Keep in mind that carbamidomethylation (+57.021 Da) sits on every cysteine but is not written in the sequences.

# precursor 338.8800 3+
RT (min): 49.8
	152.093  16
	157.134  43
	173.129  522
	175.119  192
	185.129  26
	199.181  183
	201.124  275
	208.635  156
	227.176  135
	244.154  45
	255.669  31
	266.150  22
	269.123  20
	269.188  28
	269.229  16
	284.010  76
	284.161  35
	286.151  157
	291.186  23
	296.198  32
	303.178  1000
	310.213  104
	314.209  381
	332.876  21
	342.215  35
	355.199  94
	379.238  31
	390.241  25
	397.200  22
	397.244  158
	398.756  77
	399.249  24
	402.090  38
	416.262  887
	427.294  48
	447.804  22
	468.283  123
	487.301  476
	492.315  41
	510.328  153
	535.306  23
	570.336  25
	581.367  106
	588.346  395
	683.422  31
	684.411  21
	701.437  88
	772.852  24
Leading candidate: SLILTALQR (confidence 0.90)
Formula: C45H83N13O13; Monoisotopic mass: 1013.6233 Da; Error: -5.1 ppm; Explained intensity: 85%; Protein: Importin-4 (IPO4, Q8TEX9); Location: 82-90; Taxon: Homo sapiens; Precursor neutral mass: 1013.618 Da
Assignments:
175.119,y1
303.178,y2
152.093,y2^2+
416.262,y3
208.635,y3^2+
487.301,y4
244.154,y4^2+
588.346,y5
701.437,y6
201.124,b2
314.209,b3
427.294,b4
286.151,y2-NH3
570.336,y5-H2O
683.422,y6-H2O
684.411,y6-NH3
342.215,y6-H2O^2+
398.756,y7-H2O^2+
399.249,y7-NH3^2+
296.198,b3-H2O
510.328,b5-H2O
581.367,b6-H2O
173.129,a2
332.876,prec-H2O^3+
157.134,internal AL-CO
185.129,internal AL
199.181,internal LI-CO
227.176,internal LI

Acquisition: Biological source: Homo sapiens. Protein cleavage by trypsin. Fragmented using HCD.